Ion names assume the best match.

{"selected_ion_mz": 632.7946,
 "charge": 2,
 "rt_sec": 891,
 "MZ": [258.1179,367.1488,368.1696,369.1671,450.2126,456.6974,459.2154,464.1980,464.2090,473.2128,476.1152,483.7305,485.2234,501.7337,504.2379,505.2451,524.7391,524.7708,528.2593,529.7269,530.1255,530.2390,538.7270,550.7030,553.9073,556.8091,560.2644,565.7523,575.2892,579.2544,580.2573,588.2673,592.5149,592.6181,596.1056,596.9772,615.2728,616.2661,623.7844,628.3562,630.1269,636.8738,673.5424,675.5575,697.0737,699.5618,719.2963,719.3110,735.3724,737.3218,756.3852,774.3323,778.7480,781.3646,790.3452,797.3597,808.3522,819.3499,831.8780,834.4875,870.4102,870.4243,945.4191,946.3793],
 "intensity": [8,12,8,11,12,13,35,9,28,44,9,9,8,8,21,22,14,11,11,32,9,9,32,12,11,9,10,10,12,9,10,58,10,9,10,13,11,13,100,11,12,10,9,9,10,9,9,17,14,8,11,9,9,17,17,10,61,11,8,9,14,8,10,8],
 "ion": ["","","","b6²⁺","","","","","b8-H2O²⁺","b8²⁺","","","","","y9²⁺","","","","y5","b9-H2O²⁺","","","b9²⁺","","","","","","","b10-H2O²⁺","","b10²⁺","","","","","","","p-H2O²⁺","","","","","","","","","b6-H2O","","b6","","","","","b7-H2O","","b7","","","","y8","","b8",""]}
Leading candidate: EQHDNIAHMVA [99%]
Modified residues: none; Molecular formula: C52H81N17O18S; Calculated mass: 1263.5666 Da; Precursor mass error: +6.3 ppm; Explained intensity: 47%; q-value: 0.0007; Measured neutral mass: 1263.575 Da

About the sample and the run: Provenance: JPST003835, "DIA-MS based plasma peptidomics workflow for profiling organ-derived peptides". The sample originates from Mus musculus. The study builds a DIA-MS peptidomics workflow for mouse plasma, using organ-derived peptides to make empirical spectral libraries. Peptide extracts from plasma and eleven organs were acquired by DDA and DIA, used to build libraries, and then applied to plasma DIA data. No protease digestion was performed before the peptides were measured. Measured on timsTOF HT.